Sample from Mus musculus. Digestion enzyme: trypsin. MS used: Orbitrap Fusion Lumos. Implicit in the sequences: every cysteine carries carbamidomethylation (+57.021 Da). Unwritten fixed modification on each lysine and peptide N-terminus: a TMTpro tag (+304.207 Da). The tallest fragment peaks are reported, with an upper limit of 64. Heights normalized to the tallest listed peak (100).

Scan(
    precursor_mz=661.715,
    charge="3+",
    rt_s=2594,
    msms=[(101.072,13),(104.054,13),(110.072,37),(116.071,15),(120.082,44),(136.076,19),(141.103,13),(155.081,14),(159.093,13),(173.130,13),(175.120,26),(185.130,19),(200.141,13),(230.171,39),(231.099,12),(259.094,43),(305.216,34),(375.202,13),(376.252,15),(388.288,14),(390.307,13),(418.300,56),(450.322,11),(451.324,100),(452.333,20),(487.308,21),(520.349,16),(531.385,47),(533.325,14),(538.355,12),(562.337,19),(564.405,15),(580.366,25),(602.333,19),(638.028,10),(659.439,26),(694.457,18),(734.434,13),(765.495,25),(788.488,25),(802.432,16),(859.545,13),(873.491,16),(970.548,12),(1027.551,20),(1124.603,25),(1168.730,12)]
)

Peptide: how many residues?
Peptide length = 16 residues.

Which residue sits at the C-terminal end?
Arginine, i.e. R.

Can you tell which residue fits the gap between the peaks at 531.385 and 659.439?
The gap equals 128.054 and corresponds to glutamine (Q), which has a residue mass of 128.059.

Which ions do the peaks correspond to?
y1 175.120
y4 487.308
y5 602.333
y7 802.432
y8 873.491
y9 970.548
y10 1027.551
y11 1124.603
b1 418.300
b2 531.385
b3 659.439
b4 788.488
a1 390.307
immonium Q 101.072
cleaved tag 305.216

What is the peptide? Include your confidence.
{"LLQEAPGPATVDALQR": 0.99}